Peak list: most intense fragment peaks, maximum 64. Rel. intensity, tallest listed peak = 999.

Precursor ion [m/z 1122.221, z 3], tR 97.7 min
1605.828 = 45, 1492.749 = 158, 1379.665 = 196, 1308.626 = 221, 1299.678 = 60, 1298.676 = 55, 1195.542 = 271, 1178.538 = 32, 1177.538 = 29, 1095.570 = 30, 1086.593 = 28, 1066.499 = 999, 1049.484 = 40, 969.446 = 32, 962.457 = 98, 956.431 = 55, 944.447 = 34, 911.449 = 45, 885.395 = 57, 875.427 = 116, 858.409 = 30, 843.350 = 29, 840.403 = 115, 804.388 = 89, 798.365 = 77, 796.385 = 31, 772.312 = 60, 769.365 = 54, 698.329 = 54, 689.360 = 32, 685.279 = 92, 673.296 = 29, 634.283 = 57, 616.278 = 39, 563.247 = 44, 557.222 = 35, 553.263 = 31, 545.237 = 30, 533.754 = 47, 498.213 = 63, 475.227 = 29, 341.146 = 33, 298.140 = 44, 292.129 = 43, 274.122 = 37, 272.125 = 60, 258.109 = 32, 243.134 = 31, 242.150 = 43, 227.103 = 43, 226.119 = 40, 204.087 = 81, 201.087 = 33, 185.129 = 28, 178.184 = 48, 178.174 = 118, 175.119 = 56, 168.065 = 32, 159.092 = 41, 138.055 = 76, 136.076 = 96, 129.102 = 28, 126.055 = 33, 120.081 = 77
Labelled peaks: y1 +R = 175.119, y3 +YC(+57.02) = 498.213, y5 +SI = 698.329, y6 +A = 769.365, y7 +A = 840.403, y8 +E = 969.446, y9 +P = 1066.499, y9^2 = 533.754, y10 +E = 1195.542, y11 +L = 1308.626, y12 +A = 1379.665, y13 +I = 1492.749, y14 +I = 1605.828, b2 +EA = 201.087, b3 +A = 272.125, b5 +YQ = 563.247, b6 +A = 634.283, b8 +GL = 804.388, b9 +A = 875.427, b10 +S = 962.457, y10-18 = 1177.538, b5-18 = 545.237, b6-18 = 616.278, b7-18 = 673.296, b10-18 = 944.447, int. LA = 185.129, int. PE = 227.103, int. QL = 242.150, int. LE = 243.134, int. EQ = 258.109, int. YQ = 292.129, int. PEA = 298.140, int. PEN = 341.146, int. PENSE = 557.222, int. PENSEQ = 685.279, Imm-Y = 136.076, y10-18 isotope = 1178.538
Candidates, best first:
#1 EAAYQAGLASPENSEQLIIALEPEAASIYC(+57.02)R	99%
PTMs: carbamidomethylation on C30; Molecular formula: C146H230N38O51S; Theoretical neutral mass: 3363.6293 Da; Cleavages seen: 19 of 30; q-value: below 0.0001; Measured neutral mass: 3363.641 Da

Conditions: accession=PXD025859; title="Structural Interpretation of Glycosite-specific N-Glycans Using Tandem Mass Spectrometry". Conditions of this sample: organism: Mus musculus; material: brain; treatment: untreated; extract: MAX glycopeptide enrichment. Proteins were digested with trypsin. Instrument and fragmentation method: Orbitrap Fusion Lumos, HCD.